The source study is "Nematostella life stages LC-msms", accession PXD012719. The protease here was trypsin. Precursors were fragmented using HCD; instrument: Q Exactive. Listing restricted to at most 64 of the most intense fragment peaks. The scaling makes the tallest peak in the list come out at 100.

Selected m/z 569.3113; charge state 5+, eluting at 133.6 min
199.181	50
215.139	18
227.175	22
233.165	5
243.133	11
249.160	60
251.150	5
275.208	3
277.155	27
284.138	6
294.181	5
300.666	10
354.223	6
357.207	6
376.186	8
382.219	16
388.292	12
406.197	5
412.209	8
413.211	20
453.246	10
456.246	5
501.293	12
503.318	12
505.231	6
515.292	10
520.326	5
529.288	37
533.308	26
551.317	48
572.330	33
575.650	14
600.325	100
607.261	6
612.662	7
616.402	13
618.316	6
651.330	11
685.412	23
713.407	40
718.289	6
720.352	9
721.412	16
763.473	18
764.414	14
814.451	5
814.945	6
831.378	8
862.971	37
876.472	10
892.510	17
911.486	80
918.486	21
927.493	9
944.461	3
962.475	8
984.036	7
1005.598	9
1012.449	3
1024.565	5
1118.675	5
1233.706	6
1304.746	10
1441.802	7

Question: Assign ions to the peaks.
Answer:
199.181 int IL-CO
215.139 int LE-CO
227.175 int IL
243.133 int LE
249.160 int IY-CO
275.208 y2
277.155 int IY
284.138 int PW
300.666 b6^2
354.223 a4
357.207 b7^2
376.186 int FLD
382.219 b4
388.292 y3
406.197 int YLE
501.293 a5
503.318 y4
505.231 int EFLD
529.288 b5
572.330 a6
575.650 y14^3
600.325 b6
607.261 int PWHAD
616.402 y5
685.412 a7
713.407 b7
721.412 y12^2
763.473 y6
814.451 y13^2
814.945 y13^2 13C
862.971 y14^2
876.472 b8
892.510 y7
918.486 y15-H2O^2
927.493 y15^2
984.036 y16^2
1005.598 y8
1118.675 y9
1233.706 y10
1304.746 y11
1441.802 y12

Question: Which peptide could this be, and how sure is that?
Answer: RPGAFAIYLEPWHADILEFLDLKK, confident

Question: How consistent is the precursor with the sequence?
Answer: Taking 569.3116 as the calculated m/z, the error equals -0.6 ppm.

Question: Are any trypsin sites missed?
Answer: n = 1; after K23.

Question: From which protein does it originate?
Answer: Ribonucleoside-diphosphate reductase (NEMVEDRAFT_v1g158066, A7RFW8), residues 303 to 326.